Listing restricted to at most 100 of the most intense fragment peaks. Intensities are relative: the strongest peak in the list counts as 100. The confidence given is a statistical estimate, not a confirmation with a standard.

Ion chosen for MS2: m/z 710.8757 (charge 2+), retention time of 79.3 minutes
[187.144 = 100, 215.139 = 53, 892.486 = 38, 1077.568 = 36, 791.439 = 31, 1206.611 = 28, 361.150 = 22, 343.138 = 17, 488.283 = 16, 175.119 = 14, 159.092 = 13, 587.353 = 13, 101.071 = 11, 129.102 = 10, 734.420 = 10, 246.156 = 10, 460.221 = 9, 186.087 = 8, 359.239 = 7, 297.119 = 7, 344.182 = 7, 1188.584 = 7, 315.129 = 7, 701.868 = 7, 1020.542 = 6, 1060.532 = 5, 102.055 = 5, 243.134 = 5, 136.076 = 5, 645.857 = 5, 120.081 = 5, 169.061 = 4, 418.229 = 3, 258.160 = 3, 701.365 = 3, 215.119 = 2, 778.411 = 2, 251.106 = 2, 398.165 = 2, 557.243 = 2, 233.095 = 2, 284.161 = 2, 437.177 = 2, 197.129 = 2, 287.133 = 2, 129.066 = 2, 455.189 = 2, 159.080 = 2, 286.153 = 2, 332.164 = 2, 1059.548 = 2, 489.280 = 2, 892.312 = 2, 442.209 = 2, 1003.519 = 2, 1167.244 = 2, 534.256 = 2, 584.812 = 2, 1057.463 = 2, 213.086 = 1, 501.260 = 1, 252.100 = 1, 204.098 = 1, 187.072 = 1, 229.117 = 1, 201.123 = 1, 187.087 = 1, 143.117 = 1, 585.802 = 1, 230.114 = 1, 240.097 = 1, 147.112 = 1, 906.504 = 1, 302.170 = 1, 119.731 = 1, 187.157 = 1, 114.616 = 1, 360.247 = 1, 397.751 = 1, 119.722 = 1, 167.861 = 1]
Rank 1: TLEGQTGFVEIAR
Probability correct: 0.99
Alternative assignments: none found
Modifications: none; Chemical formula: C62H101N17O21; Mass error: +0.7 ppm; Share of listed intensity explained: 74%; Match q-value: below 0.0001; Order not shown by the fragments: T1-L2
Fragment ions: 101.071: immonium Q, 102.055: immonium E, 120.081: immonium F, 169.061: int EG-H2O, 175.119: y1+, 186.087: int GQ, 187.072: int EG, 187.144: a2+, 197.129: b2-H2O+, 201.123: int VE-CO, 215.139: b2+, 229.117: int VE, 230.114: int QT, 243.134: int LE, 246.156: y2+, 287.133: int GQT, 297.119: int EGQ-H2O, 315.129: int EGQ, 344.182: b3+, 359.239: y3+, 488.283: y4+, 587.353: y5+, 701.868: p-H2O++, 734.420: y6+, 791.439: y7+, 892.486: y8+, 1003.519: y9-NH3+, 1020.542: y9+, 1059.548: y10-H2O+, 1060.532: y10-NH3+, 1077.568: y10+, 1206.611: y11+

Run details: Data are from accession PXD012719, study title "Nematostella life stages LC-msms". Sampled organism(s): Nematostella vectensis. For digestion, trypsin was used. Note that the data were acquired on Q Exactive with HCD fragmentation.